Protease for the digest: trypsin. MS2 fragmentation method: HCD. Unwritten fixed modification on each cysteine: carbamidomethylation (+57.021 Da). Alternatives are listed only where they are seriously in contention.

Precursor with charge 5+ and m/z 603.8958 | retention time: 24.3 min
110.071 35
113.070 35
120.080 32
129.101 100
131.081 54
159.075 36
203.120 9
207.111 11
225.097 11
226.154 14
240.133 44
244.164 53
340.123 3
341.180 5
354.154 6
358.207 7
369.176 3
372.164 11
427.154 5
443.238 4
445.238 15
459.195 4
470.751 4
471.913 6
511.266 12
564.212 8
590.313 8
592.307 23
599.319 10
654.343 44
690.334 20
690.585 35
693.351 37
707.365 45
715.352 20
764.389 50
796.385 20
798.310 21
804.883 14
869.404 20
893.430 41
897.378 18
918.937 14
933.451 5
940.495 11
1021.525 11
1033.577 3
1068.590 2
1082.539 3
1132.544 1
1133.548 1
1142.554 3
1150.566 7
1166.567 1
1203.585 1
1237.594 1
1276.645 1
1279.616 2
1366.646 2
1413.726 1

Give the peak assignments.
244.164	y2
358.207	y3
445.238	y4
592.307	y5
693.351	y6
764.389	y7
893.430	y8
1021.525	y9
511.266	y9 2+
341.180	y9 3+
1150.566	y10
654.343	y17 3+
796.385	y21 3+
159.075	b2
804.883	b14 2+
933.451	b17 2+
129.101	y1-H2O
226.154	y2-H2O
1133.548	y10-NH3
240.133	b3-H2O
1203.585	b22-H2O 2+
131.081	a2
225.097	internal-HS
340.123	internal-HSD
354.154	internal-SFH-H2O
372.164	internal-SFH
427.154	internal-SHSD
459.195	internal-SFHS
110.071	imm(H)
120.080	imm(F)

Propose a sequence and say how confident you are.
GTVSFHSHSDHRFLGTVEKEATFSNPK - very high, 99%

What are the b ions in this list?
b2, b14 and b17.

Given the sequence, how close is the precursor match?
Theoretical m/z = 603.9000, thus error = -6.9 ppm.

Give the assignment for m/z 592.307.
That's y5 at m/z 592.307, in other words the last 5 residues (FSNPK), charge 1+.